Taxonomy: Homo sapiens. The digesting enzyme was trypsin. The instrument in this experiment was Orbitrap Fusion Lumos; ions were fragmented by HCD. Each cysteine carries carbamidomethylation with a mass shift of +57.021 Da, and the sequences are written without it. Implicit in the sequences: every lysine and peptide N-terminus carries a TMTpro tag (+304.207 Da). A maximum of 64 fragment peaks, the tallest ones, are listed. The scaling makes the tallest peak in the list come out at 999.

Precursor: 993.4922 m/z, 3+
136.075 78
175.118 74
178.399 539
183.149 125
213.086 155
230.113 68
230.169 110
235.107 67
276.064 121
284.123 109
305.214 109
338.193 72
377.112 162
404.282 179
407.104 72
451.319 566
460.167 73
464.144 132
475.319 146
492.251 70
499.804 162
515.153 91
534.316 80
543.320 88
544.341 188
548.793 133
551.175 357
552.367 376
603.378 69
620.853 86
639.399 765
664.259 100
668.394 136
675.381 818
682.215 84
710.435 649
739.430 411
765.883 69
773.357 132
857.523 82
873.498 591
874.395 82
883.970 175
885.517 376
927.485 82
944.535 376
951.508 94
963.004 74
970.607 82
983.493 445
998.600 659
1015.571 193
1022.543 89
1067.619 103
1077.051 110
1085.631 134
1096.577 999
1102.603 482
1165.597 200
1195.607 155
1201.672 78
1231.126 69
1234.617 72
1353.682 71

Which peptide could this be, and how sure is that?
VAS(+79.97)MPLISSTCDMVSAAYASTK
Assignment confidence: 99%
Other contenders: none found

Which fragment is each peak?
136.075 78 imm(Y)
175.118 74 ?
178.399 539 ?
183.149 125 ?
213.086 155 ?
230.113 68 internal-SAA
230.169 110 ?
235.107 67 internal-AY
276.064 121 internal-CD
284.123 109 ?
305.214 109 tag ion
338.193 72 ?
377.112 162 internal-TCD
404.282 179 b1+
407.104 72 internal-CDM
451.319 566 y1+
460.167 73 ?
464.144 132 internal-STCD
475.319 146 b2+
492.251 70 ?
499.804 162 ?
515.153 91 ?
534.316 80 ?
543.320 88 ?
544.341 188 b3-H3PO4+
548.793 133 ?
551.175 357 ?
552.367 376 y2+
603.378 69 ?
620.853 86 ?
639.399 765 y3+
664.259 100 ?
668.394 136 ?
675.381 818 b4-H3PO4+
682.215 84 ?
710.435 649 y4+
739.430 411 ?
765.883 69 ?
773.357 132 b4+
857.523 82 ?
873.498 591 y5+
874.395 82 ?
883.970 175 ?
885.517 376 b6-H3PO4+
927.485 82 ?
944.535 376 y6+
951.508 94 ?
963.004 74 ?
970.607 82 ?
983.493 445 b6+
998.600 659 b7-H3PO4+
1015.571 193 y7+
1022.543 89 ?
1067.619 103 ?
1077.051 110 ?
1085.631 134 b8-H3PO4+
1096.577 999 b7+
1102.603 482 y8+
1165.597 200 b8-H2O+
1195.607 155 ?
1201.672 78 y9+
1231.126 69 ?
1234.617 72 ?
1353.682 71 b10-H2O+

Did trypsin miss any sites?
There are none.

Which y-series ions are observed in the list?
y1, y2, y3, y4, y5, y6, y7, y8 and y9.